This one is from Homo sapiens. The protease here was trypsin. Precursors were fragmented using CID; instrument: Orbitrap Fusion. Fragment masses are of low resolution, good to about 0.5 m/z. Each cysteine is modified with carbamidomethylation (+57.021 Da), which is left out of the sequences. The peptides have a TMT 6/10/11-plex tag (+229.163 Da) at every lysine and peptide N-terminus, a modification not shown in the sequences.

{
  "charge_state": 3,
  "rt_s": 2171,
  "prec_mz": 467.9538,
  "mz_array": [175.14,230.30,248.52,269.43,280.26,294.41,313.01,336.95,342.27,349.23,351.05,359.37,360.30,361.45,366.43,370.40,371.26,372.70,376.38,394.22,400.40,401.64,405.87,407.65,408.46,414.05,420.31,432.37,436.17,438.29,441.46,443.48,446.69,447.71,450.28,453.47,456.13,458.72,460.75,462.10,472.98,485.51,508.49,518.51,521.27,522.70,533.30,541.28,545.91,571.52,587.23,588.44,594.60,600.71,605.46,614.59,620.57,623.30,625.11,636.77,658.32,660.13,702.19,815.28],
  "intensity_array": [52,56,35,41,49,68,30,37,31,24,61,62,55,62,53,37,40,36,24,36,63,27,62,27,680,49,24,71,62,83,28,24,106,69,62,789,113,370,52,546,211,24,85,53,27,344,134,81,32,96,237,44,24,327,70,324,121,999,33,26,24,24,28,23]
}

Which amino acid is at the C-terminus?
It is arginine (R).

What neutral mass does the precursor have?
In daltons, 1400.840, from (m/z − 1.00728) × 3.

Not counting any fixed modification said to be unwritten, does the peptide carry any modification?
No, none to report.

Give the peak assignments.
175.14: y1, 702.19: y6, 472.98: b4++, 522.70: b5++, 614.59: b7++, 408.46: y7++ or b3++, 587.23: y5 or b1, 462.10: parent-H2O+++

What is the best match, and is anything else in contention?
KIDEVPSR (very likely)

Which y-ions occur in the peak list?
y1 and y6.

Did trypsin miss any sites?
1 found, after K1.

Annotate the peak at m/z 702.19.
For m/z 702.19, the assignment is y6: the last 6 residues (DEVPSR), charge 1+.

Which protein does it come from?
Coiled-coil domain-containing protein 93 (CCDC93, Q567U6), residues 484 to 491.